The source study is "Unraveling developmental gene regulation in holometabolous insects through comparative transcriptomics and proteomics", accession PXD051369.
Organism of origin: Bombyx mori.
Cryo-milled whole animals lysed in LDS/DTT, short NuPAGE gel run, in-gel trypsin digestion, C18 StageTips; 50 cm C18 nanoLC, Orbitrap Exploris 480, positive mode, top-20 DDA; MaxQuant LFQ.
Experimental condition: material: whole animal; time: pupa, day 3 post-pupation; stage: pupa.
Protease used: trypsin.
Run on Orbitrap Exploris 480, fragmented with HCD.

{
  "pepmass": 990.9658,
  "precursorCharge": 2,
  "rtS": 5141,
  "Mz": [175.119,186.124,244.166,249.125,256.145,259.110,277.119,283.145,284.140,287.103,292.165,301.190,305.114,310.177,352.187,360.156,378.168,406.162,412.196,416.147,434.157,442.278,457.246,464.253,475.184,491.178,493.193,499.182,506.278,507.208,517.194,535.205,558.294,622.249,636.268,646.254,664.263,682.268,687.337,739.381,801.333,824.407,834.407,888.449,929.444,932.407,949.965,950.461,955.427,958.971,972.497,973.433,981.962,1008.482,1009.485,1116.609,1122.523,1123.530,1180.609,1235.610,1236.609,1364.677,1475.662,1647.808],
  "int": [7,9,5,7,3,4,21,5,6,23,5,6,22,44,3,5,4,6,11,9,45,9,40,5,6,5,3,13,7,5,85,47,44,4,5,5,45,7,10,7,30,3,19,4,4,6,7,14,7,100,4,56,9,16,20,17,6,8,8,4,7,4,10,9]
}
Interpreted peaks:
y1+ +R	175.12
y4+ +ALM[Oxidation]	506.28
y10+	1180.61
b7+	801.33
b13+	1475.66
y4-CH4SO+	442.28
y10-CH4SO+	1116.61
parent-CH4SO++	958.97
parent-H2O++	981.96
Best candidate: RPASNC[Carbamidomethyl]DPYSVIDALM[Oxidation]R
Assignment confidence: tentative, 60%
Lower-ranked matches: something else (tentative, 40%)
Observed mass: 1979.917 Da